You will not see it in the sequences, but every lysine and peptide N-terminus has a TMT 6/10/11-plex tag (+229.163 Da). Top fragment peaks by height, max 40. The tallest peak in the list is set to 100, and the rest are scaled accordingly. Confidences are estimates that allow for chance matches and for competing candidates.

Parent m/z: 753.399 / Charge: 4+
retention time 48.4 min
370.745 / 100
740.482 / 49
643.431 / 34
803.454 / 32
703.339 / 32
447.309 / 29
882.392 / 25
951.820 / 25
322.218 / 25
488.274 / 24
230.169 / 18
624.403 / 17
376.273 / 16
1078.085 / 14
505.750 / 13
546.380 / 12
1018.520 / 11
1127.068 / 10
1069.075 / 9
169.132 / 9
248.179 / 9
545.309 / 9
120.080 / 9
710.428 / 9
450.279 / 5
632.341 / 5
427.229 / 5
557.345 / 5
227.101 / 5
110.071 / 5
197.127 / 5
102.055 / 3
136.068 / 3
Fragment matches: 803.45 y13++ | 703.34 b10++ | 882.39 b14++ | 488.27 b6++ | 230.17 whole tag | 624.40 y9++ | 376.27 y1+ | 1018.52 y17++ | 120.08 Imm-F | 710.43 y11++ | 557.35 b3+ | 102.06 Imm-E
Hits: {"VIDRFDEGEDGEGDFLVVGSIRK": "probable, 90%"}
Mods: only the fixed ones | Formula: C127[13C]8H214N32[15N]2O43 | Explained intensity: 35% | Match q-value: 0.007 | Protein: Protein AATF (AATF, Q9NY61) | Residues: 36-58 | Species: Homo sapiens | Residues the ladder does not order: V1-D3, R4-D6, E7-D10, G11-E12, G13-D14, F15-R22

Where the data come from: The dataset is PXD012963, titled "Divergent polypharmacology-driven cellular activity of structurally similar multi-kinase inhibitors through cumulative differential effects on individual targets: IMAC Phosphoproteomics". organism=Homo sapiens. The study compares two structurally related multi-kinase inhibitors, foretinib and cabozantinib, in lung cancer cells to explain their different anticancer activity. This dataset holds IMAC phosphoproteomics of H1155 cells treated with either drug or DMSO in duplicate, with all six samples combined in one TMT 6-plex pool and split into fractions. Sample conditions: strain: NCI-H1155; material: cells; health: lung cancer cell line; dose: 1 µM; time: 3 h; extract: IMAC phosphopeptide enrichment; tmt channels: DMSO vehicle, foretinib, cabozantinib (duplicates each). The protease used was trypsin. Measured on Q Exactive.